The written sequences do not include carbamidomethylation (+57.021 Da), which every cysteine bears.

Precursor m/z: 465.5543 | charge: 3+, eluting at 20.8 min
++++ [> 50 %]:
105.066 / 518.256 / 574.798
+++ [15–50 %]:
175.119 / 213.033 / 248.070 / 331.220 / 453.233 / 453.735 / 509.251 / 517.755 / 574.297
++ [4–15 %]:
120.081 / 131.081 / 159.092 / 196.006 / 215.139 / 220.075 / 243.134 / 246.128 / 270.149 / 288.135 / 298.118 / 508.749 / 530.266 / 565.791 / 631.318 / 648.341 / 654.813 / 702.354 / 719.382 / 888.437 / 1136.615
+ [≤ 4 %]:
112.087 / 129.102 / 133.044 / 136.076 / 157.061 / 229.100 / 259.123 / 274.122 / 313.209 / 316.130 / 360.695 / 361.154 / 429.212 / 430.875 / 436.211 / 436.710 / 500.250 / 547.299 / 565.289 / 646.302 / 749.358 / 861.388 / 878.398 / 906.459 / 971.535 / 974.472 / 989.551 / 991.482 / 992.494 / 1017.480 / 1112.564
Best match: SCIEWATSERR [0.99]
Modified residues: only the fixed ones; Error: +0.2 ppm; Matched intensity: 39%; Cleavages seen: 8 of 10; Protein match: PCI domain-containing protein (SMACR_02340, A0A8S8ZYV4); Protein's organism: Sordaria macrospora; Stretches of unproven order: S1-C2, S8-E9
Annotation: 112.09: imm. R-NH3, 133.04: imm. C(cam), 159.09: imm. W, 175.12: y1, 220.08: a2, 248.07: b2, 313.21: y2-H2O, 331.22: y2, 361.15: b3, 429.21: int IEW, 453.23: y7++, 500.25: int IEWA, 508.75: y8-H2O++, 517.76: y8++, 530.27: y4-NH3, 547.30: y4, 565.29: y9-H2O++, 574.30: y9++, 631.32: y5-NH3, 648.34: y5, 702.35: y6-NH3, 719.38: y6, 888.44: y7-NH3, 1017.48: y8-NH3

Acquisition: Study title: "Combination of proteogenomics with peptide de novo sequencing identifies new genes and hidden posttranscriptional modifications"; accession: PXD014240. The sample material stems from Sordaria macrospora. Recorded for this sample: strain: R19027 (wild type); genotype: wild type; genome: PRJNA391581; material: mycelium; time: 7 days; medium: BMM liquid medium; method: trypsin digestion, pH 8. The proteins were cleaved with trypsin.